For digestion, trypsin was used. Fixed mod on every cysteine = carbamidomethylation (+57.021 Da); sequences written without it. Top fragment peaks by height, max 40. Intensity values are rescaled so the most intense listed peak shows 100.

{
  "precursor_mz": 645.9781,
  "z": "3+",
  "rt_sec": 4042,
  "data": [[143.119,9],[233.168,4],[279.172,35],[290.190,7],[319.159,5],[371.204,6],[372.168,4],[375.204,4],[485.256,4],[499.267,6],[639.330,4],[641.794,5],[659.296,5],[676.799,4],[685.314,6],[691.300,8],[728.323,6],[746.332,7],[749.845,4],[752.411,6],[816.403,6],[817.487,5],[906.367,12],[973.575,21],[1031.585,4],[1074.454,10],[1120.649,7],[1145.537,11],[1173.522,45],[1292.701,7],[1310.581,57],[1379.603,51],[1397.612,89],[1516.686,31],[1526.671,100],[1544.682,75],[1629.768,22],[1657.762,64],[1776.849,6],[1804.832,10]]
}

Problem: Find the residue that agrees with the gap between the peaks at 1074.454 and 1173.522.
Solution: The gap is 99.068, which matches valine (V), residue mass 99.068.

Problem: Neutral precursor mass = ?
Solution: 1934.912 Da = 3 × (m/z − 1.00728).

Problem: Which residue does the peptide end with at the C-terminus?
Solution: L/I, leucine or isoleucine.

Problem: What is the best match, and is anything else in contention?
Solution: RVDQCSCPAVHSFIFI (prob. 0.99)

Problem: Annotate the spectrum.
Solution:
279.172  y2+
371.204  b3+
372.168  internal HSF
485.256  internal HSFI
499.267  b4+
639.330  y11++
659.296  b5+
728.323  b6-H2O+
746.332  b6+
906.367  b7+
1074.454  b9+
1173.522  b10+
1310.581  b11+
1379.603  b12-H2O+
1397.612  b12+
1516.686  a13+
1526.671  b13-H2O+
1544.682  b13+
1629.768  a14+
1657.762  b14+
1776.849  a15+
1804.832  b15+

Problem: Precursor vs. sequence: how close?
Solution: The theoretical m/z is 645.9783, which gives an error of -0.3 ppm.

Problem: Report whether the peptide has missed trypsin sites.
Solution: Cleavage was missed after R1, for a total of 1.